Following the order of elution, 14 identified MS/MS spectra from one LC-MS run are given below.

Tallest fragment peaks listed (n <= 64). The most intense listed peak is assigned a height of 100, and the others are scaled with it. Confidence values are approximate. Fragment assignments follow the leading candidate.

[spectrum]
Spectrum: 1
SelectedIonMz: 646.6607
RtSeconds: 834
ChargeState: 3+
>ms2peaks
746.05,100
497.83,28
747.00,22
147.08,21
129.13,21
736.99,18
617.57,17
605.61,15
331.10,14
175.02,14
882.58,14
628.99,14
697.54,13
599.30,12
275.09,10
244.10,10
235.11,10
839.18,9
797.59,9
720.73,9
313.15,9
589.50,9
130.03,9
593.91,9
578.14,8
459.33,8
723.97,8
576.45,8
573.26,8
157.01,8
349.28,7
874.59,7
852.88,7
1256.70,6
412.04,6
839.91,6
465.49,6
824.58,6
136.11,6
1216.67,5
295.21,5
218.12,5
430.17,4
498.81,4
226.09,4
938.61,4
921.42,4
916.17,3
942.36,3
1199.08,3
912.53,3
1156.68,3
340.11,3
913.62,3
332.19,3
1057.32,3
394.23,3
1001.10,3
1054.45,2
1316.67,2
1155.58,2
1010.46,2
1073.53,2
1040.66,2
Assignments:
ion	m/z
y1 +K	147.08
y2 +A	218.12
y3 +G	275.09
y10	1054.45
y11 +T	1155.58
y11 2+	578.14
y12 +T	1256.70
y12 2+	628.99
y13 2+ +H	697.54
y14 2+ +P	746.05
y14 3+	497.83
y16 2+ +SV	839.18
y17 2+ +S	882.58
b2 +SS	175.02
b4 +SS	349.28
y1-H2O	129.13
y14-H2O 2+	736.99
b2-H2O	157.01
b3-H2O	244.10
b4-H2O	331.10
b5-H2O	430.17
b12-H2O	1216.67
b13-NH3	1316.67
b12 2+ or y18 3+	617.57
ID: SSSSVPHTTPRPVSQDGAK - 99%
Elemental formula: C80H132N26O30
Calculated monoisotopic mass: 1936.9603 Da
Cleavages seen: 11 of 18
Residues whose order the peaks leave open: P10-D16

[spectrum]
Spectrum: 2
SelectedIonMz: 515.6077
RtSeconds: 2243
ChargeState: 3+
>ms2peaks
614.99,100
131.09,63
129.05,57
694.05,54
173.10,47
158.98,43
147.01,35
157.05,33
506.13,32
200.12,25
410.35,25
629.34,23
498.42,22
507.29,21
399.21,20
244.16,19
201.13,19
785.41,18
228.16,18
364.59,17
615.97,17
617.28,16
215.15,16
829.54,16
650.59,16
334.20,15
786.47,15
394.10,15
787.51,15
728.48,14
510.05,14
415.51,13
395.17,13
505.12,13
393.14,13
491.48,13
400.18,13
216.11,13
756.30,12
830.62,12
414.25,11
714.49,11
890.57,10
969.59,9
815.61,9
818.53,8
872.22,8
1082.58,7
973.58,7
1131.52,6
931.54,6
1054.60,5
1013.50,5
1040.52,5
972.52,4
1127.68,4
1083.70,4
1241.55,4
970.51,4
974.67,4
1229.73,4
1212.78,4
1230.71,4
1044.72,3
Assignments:
ion	m/z
y1 +K	147.01
y8	973.58
y10 +AS	1131.52
y11 2+ +P	614.99
y11 3+	410.35
y12 2+ +A	650.59
y13 2+ +S	694.05
b2 +SA	158.98
b5 +SAP	414.25
y1-H2O	129.05
b3-H2O	228.16
a2	131.09
y8 isotope	974.67
ID: SASAPASPREMISLK - 99%
Elemental formula: C65H113N19O22S
Calculated monoisotopic mass: 1543.8028 Da
Cleavages seen: 6 of 14
Residues whose order the peaks leave open: S1-A2, A6-S7, P8-L14

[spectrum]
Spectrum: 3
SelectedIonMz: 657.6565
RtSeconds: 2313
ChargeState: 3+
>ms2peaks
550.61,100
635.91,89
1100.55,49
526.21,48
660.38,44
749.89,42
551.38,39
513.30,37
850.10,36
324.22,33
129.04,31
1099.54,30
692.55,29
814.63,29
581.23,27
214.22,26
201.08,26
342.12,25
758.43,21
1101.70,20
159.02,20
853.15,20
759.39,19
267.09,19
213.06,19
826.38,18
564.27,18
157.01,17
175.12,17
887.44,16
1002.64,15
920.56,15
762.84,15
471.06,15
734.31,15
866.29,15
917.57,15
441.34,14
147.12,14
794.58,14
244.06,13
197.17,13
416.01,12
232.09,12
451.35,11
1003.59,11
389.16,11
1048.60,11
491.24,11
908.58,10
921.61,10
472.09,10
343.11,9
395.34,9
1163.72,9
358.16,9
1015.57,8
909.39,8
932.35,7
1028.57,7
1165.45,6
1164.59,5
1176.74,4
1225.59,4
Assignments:
ion	m/z
y1 +R	175.12
y3 +EF	451.35
y4 +L	564.27
y7 +NEL	920.56
y8 +Q	1048.60
y9 +D	1163.72
y14 2+	853.15
y15 2+ +E	917.57
b2 +HE	267.09
b9 2+	526.21
b10 +N	1165.45
b14 3+	550.61
y1-H2O	157.01
y5-NH3	660.38
y13-H2O 2+	794.58
y15-H2O 2+	908.58
a5	581.23
y7 isotope	921.61
y9 isotope	1164.59
ID: HEVQDAKDQNELLEFR - 90%
Elemental formula: C84H131N25O30
Calculated monoisotopic mass: 1969.9494 Da
Cleavages seen: 10 of 15
Residues whose order the peaks leave open: V3-K7, E11-L12

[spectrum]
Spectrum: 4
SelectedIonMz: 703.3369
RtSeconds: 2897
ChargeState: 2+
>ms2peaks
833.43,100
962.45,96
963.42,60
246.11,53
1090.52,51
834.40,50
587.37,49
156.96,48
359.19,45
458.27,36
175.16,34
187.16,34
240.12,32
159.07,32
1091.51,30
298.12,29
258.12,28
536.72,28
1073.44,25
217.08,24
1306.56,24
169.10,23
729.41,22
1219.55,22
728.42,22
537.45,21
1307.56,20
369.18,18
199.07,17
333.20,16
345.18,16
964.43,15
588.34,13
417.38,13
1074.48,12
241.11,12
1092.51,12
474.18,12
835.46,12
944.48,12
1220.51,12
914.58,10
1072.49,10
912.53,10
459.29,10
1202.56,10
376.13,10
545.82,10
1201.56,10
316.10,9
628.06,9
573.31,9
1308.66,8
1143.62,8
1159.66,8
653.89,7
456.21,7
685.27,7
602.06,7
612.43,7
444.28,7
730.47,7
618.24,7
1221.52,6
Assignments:
ion	m/z
y1 +R	175.16
y2 +A	246.11
y3 +I	359.19
y4 +V	458.27
y5 +E	587.37
y7 +MD	833.43
y7 2+	417.38
y8 +E	962.45
y9 +Q	1090.52
y9 2+	545.82
y10 +E	1219.55
y11 +S	1306.56
y11 2+	653.89
b2 +VS	187.16
b3 +E	316.10
b4 +Q	444.28
b5 +E	573.31
y6-NH3	685.27
y8-H2O	944.48
y9-H2O	1072.49
y9-NH3	1073.44
y10-H2O	1201.56
y10-NH3	1202.56
b2-H2O	169.10
b3-H2O	298.12
a2	159.07
y4 isotope	459.29
y5 isotope	588.34
y7 isotope	834.40
y8 isotope	963.42
y9-NH3 isotope	1074.48
y9 isotope	1091.51
y10 isotope	1220.51
y11 isotope	1307.56
ID: VSEQEMDEVIAR - 99%
Elemental formula: C57H96N16O23S
Calculated monoisotopic mass: 1404.6555 Da
Cleavages seen: 10 of 11
Residues whose order the peaks leave open: M6-D7

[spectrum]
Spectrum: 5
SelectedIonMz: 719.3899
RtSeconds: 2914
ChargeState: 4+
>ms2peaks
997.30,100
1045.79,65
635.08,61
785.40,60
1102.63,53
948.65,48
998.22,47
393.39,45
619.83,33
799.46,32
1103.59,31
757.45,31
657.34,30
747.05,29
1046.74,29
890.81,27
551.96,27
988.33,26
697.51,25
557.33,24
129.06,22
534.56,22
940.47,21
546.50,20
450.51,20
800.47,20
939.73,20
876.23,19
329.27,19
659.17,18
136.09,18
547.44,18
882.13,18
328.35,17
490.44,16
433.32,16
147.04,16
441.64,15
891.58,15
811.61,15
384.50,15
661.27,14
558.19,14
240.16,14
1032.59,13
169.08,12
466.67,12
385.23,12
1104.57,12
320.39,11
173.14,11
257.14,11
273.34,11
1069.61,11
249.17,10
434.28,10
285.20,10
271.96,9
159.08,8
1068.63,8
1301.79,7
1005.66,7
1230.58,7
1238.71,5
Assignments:
ion	m/z
y1 +K	147.04
y5	546.50
y9	1005.66
y10 +P	1102.63
y10 2+	551.96
y11 +Q	1230.58
y12 +A	1301.79
y18 2+	948.65
y19 2+ +P	997.30
y20 2+ +P	1045.79
y20 3+	697.51
b2 +QR	285.20
b5 +PFQ	657.34
b5 2+	329.27
b6 +Q	785.40
b6 2+	393.39
b7 2+ +P	441.64
b8 2+ +P	490.44
y1-H2O	129.06
y18-H2O 2+	939.73
a6	757.45
a2 or y2-H2O	257.14
y10 isotope	1103.59
ID: QRPFQQPPPAAVQQAQPMSQITGLKK - 90%
Elemental formula: C127H208N38O36S
Calculated monoisotopic mass: 2873.5334 Da
Cleavages seen: 11 of 25
Residues whose order the peaks leave open: Q1-R2, P3-Q5, P9-Q14, M18-I21, T22-K25

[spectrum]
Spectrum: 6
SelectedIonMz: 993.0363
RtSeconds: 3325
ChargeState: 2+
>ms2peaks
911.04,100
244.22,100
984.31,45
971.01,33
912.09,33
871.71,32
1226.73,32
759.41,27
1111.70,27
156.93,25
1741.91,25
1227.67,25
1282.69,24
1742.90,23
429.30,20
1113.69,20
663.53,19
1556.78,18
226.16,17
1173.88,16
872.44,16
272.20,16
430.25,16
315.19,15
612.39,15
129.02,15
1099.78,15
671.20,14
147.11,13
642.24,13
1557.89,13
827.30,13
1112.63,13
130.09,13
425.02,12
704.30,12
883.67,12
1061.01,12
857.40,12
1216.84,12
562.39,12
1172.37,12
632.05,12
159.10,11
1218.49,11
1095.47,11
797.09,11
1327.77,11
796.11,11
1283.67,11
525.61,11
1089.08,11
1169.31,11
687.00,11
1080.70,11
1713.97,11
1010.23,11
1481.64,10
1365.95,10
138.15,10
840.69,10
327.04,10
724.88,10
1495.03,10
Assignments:
ion	m/z
y1 +K	147.11
y2 +P	244.22
y3 +A	315.19
y4 +N	429.30
y7 +TND	759.41
b2 +AS	159.10
b5 +SAL	430.25
b11	1111.70
b12 +D	1226.73
b13 +T	1327.77
b15 +ND	1556.78
b17 +NA	1741.91
b17 2+	871.71
y1-H2O	129.02
y2-H2O	226.16
y8-NH3	857.40
b18-H2O 2+	911.04
a17	1713.97
prec-H2O 2+	984.31
b11 isotope	1112.63
b12 isotope	1227.67
b15 isotope	1557.89
b17 isotope	1742.90
ID: ASSALLRVTVLDTNDNAPK - 99%
Elemental formula: C84H145N25O30
Calculated monoisotopic mass: 1984.0589 Da
Cleavages seen: 9 of 18
Residues whose order the peaks leave open: A1-S2, S3-L5, L6-L11, N14-D15

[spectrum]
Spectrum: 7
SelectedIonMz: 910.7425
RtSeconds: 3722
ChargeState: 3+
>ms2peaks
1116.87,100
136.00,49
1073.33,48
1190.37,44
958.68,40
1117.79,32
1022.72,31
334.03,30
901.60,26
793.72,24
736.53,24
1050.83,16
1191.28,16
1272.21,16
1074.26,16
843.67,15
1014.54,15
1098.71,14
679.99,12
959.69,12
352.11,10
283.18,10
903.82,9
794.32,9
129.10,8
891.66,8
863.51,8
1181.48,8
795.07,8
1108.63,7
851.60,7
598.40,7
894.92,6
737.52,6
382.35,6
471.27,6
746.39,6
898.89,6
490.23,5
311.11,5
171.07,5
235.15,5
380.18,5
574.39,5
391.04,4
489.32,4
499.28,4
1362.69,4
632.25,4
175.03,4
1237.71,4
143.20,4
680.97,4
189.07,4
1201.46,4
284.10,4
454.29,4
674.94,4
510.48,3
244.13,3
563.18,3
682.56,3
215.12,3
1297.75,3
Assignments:
ion	m/z
y1 +R	175.03
y6 2+	382.35
y8 2+ +SE	490.23
y10 2+ +TD	598.40
y11 2+ +Y	679.99
y12 2+ +L	736.53
y13 2+ +D	794.32
y14 2+ +V	843.67
y16 2+ +DD	958.68
y17 2+ +Q	1022.72
y18 2+ +T	1073.33
y19 2+ +S	1116.87
y20 2+ +F	1190.37
b2 +ST	189.07
b3 +Y	352.11
b4 +F	499.28
y6-NH3	746.39
b2-H2O	171.07
a4	471.27
y5 2+ or b3-H2O	334.03
immonium Y	136.00
ID: STYFSTQDDVDLYTDSEPRATYR - 99%
Elemental formula: C118H172N30O45
Calculated monoisotopic mass: 2729.2093 Da
Cleavages seen: 14 of 22
Residues whose order the peaks leave open: S1-T2, T14-D15, S16-E17, P18-Y22

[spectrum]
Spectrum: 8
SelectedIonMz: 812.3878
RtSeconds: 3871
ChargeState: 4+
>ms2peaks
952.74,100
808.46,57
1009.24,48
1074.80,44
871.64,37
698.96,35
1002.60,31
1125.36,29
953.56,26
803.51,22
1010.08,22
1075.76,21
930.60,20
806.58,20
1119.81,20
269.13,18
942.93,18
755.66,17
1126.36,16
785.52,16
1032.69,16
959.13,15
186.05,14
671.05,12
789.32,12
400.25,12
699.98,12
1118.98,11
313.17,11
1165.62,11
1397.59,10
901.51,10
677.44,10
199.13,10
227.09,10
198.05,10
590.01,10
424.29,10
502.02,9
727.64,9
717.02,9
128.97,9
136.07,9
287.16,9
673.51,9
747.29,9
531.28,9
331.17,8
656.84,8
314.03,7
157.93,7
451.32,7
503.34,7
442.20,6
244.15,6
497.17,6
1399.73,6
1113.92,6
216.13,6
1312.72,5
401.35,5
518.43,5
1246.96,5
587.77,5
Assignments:
ion	m/z
y6	673.51
y8 +VE	901.51
y8 2+	451.32
y9 +T	1002.60
y9 2+	502.02
y10 +Y	1165.62
y11 +F	1312.72
y11 2+	656.84
y16 2+	942.93
y19 3+ +PQA	727.64
y20 2+ +G	1118.98
y21 3+ +K	789.32
b2 +QD	244.15
b3 +S	331.17
b2-NH3	227.09
b3-H2O	313.17
b4-NH3	442.20
b17-H2O 2+	959.13
b18-H2O 2+	1032.69
b19-H2O 2+	1113.92
b24-H2O 2+	1399.73
immonium Y	136.07
ID: QDSQFEFKGPQAAQEQDFYTVELERGAK - 99%
Elemental formula: C143H212N38O49
Calculated monoisotopic mass: 3245.5265 Da
Cleavages seen: 11 of 27
Residues whose order the peaks leave open: Q1-D2, Q4-F7, P10-A12, A13-D17, V21-E22, L23-K28

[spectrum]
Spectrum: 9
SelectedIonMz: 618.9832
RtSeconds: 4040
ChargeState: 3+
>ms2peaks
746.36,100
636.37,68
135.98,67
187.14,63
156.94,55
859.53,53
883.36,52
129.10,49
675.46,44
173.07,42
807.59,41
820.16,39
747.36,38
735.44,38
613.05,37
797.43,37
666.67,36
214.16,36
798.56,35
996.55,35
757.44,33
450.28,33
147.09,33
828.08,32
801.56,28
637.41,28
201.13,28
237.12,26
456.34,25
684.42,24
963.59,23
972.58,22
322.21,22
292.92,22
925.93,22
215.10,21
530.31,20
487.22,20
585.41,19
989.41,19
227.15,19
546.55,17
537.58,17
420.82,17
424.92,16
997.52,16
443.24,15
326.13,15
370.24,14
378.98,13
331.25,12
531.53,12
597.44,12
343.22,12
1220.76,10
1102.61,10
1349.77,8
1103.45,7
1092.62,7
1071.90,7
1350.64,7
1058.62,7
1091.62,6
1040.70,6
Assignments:
ion	m/z
y2 +FR	322.21
y3 +K	450.28
y4 +W	636.37
y5 +V	735.44
y6 2+ +L	424.92
y7 +D	963.59
y8 +Q	1091.62
y8 2+	546.55
y9 +E	1220.76
y10 +E	1349.77
y10 2+	675.46
y12 2+ +TY	807.59
b3 +QLT	343.22
b3-NH3	326.13
b6-H2O	746.36
b8-H2O	989.41
b9-H2O	1102.61
a2	214.16
a9	1092.62
prec-H2O 3+	613.05
immonium Y	135.98
y4 isotope	637.41
b6-H2O isotope	747.36
y10 isotope	1350.64
ID: QLTYEEQDLVWKFR - 99%
Elemental formula: C86H127N21O25
Calculated monoisotopic mass: 1853.9312 Da
Cleavages seen: 11 of 13
Residues whose order the peaks leave open: Q1-L2, F13-R14

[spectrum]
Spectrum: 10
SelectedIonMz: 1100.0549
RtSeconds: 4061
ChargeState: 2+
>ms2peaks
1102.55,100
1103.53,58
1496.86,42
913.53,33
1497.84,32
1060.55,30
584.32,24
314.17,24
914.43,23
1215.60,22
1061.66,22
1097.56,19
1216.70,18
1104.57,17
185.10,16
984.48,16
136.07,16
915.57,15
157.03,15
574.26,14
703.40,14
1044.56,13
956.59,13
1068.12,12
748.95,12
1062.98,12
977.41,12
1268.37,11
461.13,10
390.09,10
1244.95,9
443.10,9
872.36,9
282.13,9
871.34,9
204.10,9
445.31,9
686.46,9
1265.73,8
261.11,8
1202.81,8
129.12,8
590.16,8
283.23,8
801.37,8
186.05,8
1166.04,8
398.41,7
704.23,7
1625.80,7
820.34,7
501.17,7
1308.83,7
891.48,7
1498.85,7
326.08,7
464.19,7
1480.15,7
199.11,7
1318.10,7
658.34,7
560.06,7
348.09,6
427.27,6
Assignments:
ion	m/z
y4	464.19
y10	1102.55
y11 +L	1215.60
y14 +PAL	1496.86
y14 2+	748.95
y15 +E	1625.80
b2 +LA	185.10
b3 +E	314.17
b4 +M	445.31
b5 +E	574.26
b6 +E	703.40
b8 +PA	871.34
b9 +L	984.48
b10 +L	1097.56
y1-H2O	129.12
y7-H2O	801.37
b4-H2O	427.27
a2	157.03
b6 isotope	704.23
y10 isotope	1103.53
y11 isotope	1216.70
y14 isotope	1497.84
ID: LAEMEEPALLPGENIKDMAK - 90%
Elemental formula: C95H159N23O32S2
Calculated monoisotopic mass: 2198.0963 Da
Cleavages seen: 9 of 19
Residues whose order the peaks leave open: L1-A2, P7-A8, P11-K16, D17-K20

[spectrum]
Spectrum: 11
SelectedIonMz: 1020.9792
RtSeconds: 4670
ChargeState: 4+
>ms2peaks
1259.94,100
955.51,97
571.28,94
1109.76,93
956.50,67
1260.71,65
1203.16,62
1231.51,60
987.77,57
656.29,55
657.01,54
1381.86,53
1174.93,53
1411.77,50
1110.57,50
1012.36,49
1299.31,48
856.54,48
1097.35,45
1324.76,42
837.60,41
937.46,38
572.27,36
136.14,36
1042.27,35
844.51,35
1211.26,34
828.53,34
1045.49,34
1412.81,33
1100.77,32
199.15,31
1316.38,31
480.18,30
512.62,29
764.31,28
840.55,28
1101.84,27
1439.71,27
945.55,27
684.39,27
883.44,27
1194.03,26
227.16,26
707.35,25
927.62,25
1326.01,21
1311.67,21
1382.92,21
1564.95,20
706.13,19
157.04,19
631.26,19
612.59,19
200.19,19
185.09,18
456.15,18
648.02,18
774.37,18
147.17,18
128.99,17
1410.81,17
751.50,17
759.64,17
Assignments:
ion	m/z
y1 +K	147.17
y13	1411.77
y14 2+ +D	764.31
y15 2+ +F	837.60
y18 2+ +TQA	987.77
y20 2+ +ED	1109.76
y23 2+ +GGE	1231.51
y24 2+ +G	1259.94
y25 3+ +E	883.44
y26 2+ +D	1381.86
b7	856.54
b8 +V	955.51
y1-H2O	128.99
b2-H2O	227.16
b8-H2O or y17 2+	937.46
y19 2+ or b19-H2O 2+	1045.49
y22-NH3 2+ or y22-H2O 2+	1194.03
immonium Y	136.14
b8 isotope	956.50
y13 isotope	1412.81
ID: EDIRDNIVSYNDEGGGEEDTQAFDIGTLRNPAAIEEK - 90%
Elemental formula: C171H266N48O68
Calculated monoisotopic mass: 4079.8832 Da
Cleavages seen: 12 of 36
Residues whose order the peaks leave open: E1-I7, S9-N11, G15-E17, E18-D19, T20-A22, I25-E36

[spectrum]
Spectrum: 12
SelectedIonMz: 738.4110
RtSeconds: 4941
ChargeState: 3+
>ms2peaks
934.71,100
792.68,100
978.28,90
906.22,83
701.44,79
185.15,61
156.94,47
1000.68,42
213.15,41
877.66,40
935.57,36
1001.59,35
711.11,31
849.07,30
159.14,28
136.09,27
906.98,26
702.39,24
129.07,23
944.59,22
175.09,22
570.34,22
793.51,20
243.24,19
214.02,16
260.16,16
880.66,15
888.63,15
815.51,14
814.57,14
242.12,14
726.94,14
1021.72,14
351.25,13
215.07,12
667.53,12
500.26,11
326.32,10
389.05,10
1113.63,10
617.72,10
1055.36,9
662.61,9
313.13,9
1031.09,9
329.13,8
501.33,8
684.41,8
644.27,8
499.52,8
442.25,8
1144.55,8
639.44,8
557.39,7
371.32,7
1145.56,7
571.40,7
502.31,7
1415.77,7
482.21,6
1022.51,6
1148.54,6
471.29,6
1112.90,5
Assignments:
ion	m/z
y2 +KL	260.16
y3 +E	389.05
y6 +PSK	701.44
y6 2+	351.25
y7 +I	814.57
y8 +W	1000.68
y9 +I	1113.63
y9 2+	557.39
y14 2+	815.51
y16 2+ +EE	944.59
b2 +LV	213.15
b3 +I	326.32
b15 2+	849.07
y2-H2O	242.12
y2-NH3	243.24
y3-H2O	371.32
y4-H2O	499.52
y4-NH3	500.26
a2	185.15
y6-NH3 or a6	684.41
immonium W	159.14
y6 isotope	702.39
ID: LVIEEQSGPFIWIPSKEKL - 99%
Elemental formula: C105H165N23O29
Calculated monoisotopic mass: 2212.2144 Da
Cleavages seen: 10 of 18
Residues whose order the peaks leave open: L1-V2, Q6-F10, P14-S15, K18-L19

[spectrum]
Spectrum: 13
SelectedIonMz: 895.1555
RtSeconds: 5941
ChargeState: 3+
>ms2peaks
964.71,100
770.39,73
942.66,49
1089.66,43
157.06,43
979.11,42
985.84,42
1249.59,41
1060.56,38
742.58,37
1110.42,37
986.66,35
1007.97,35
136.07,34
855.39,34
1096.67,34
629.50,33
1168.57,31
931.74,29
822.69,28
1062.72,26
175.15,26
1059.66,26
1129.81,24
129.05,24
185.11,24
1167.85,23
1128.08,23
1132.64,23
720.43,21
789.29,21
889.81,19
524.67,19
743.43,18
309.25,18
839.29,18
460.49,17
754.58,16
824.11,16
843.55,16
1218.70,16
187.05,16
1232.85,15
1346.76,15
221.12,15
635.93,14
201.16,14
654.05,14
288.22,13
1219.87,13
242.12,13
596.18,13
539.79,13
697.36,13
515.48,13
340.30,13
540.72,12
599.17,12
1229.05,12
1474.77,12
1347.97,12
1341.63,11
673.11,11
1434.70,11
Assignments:
ion	m/z
y1 +R	175.15
y2 +I	288.22
y4 +VQ	515.48
y5 +N	629.50
y6 +I	742.58
y7 +L	855.39
y8 +S	942.66
y9 +F	1089.66
y10 +E	1218.70
y11 +Q	1346.76
y12 +Q	1474.77
b7	770.39
b10 +PQT	1096.67
y1-H2O	157.06
a1	129.05
y6 isotope	743.43
y10 isotope	1219.87
ID: RSDQLGLPQTLQQEFSLINVQIR - 99%
Elemental formula: C117H195N35O37
Calculated monoisotopic mass: 2682.4453 Da
Cleavages seen: 13 of 22
Residues whose order the peaks leave open: R1-L7, P8-T10, V20-Q21

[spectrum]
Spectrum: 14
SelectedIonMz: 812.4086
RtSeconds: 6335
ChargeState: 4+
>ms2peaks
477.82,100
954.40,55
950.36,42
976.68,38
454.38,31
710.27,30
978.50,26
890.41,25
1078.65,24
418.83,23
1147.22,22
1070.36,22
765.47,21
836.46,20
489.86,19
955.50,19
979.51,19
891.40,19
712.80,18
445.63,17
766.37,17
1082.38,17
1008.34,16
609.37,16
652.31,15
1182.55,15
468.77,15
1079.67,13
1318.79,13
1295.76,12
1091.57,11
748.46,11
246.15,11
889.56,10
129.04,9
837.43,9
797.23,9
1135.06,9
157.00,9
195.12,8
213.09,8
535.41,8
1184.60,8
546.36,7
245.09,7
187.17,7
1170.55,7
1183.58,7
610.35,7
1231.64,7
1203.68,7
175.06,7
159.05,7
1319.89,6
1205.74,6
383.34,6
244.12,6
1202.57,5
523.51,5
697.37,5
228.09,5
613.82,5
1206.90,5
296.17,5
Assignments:
ion	m/z
y1 +R	175.06
y2 +A	246.15
y5 +FSE	609.37
y6 +T	710.27
y8 +PM(+15.99)	954.40
y8 2+	477.82
y9 2+ +D	535.41
y10 +L	1182.55
y11 +I	1295.76
y18 2+	1078.65
y19 2+ +L	1135.06
y20 2+ +A	1170.55
b2 +GH	195.12
b3 +T	296.17
b7	652.31
b8 +L	765.47
b8 2+	383.34
b9 +A	836.46
b9 2+	418.83
b10 2+ +A	454.38
b11 +A	978.50
b11 2+	489.86
b12 +L	1091.57
b12 2+	546.36
b13 +N	1205.74
b19 2+	976.68
b22 2+ +ILD	1147.22
y2-H2O	228.09
y5 isotope	610.35
b9 isotope	837.43
y8 isotope	955.50
b11 isotope	979.51
y10 isotope	1183.58
b13 isotope	1206.90
ID: GHTGIGELAAALNEFDNKIILDPM(+15.99)TFSEAR - 99%
Elemental formula: C142H224N38O47S
Calculated monoisotopic mass: 3245.6027 Da
Cleavages seen: 17 of 29
Residues whose order the peaks leave open: G1-H2, G4-E7, E14-I19, P23-M24, F26-E28

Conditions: Sample origin: Mus musculus. The study seeks binding partners of the synaptic protein CTNND2 (delta-catenin) in developing synapses. Synaptic membrane fractions from postnatal day 15 mouse brains were immunoprecipitated with an anti-CTNND2 antibody or control rabbit IgG, and the bound proteins were identified by LC-MS/MS. Digestion: trypsin. The instrument was Orbitrap Fusion, and the fragmentation method was HCD. Expect fragment mass errors of up to 0.5 m/z.